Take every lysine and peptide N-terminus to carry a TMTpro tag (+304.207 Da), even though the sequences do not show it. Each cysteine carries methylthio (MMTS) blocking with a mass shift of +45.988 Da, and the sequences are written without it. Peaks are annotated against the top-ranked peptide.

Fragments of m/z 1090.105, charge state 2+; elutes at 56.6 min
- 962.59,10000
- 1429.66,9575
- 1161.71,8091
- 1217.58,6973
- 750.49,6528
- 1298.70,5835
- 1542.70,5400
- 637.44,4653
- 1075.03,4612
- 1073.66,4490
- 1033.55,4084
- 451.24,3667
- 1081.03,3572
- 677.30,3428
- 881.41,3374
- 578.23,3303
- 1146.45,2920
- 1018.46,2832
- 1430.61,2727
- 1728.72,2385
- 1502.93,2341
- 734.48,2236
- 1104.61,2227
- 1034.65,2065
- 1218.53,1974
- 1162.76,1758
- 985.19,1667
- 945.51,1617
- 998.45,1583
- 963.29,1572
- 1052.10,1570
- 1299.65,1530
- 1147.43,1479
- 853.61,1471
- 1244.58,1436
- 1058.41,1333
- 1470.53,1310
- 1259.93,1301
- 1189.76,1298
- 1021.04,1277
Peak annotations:
- y1, 451.24
- b3, 578.23
- y3, 637.44
- b4, 677.30
- b5, 734.48
- y4, 750.49
- b6, 881.41
- y6-NH3, 945.51
- y6, 962.59
- b7, 1018.46
- y7, 1033.55
- y7 M+1, 1034.65
- prec-H2O^2, 1081.03
- y8, 1104.61
- b9, 1146.45
- b9 M+1, 1147.43
- y9, 1161.71
- y9 M+1, 1162.76
- b10, 1217.58
- b10 M+1, 1218.53
- y10, 1298.70
- y10 M+1, 1299.65
- b12, 1429.66
- b12 M+1, 1430.61
- y12, 1502.93
- b13, 1542.70
- b15, 1728.72
Peptide: GSEVGFHGAAPDISVK
Reliability: high
Calculated mass: 2178.1930 Da; Intensity explained: 81%; Observed mass: 2178.195 Da; Stretches of unproven order: G1-E3, P11-D12, S14-V15

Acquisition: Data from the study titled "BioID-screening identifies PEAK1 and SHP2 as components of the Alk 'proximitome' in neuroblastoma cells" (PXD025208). The sample was obtained from Homo sapiens. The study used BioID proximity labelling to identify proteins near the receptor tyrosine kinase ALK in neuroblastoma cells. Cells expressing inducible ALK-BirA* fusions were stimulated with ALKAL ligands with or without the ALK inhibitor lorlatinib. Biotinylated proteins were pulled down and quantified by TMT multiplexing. Conditions of this sample: strain: neuroblastoma cell line expressing inducible ALK-BirA*; material: cells; extract: streptavidin pull-down of biotinylated proteins. Proteins were proteolysed with trypsin. Spectra were recorded on Orbitrap Fusion Lumos using CID fragmentation. Fragments were measured at unit resolution, so match them within 0.5 m/z.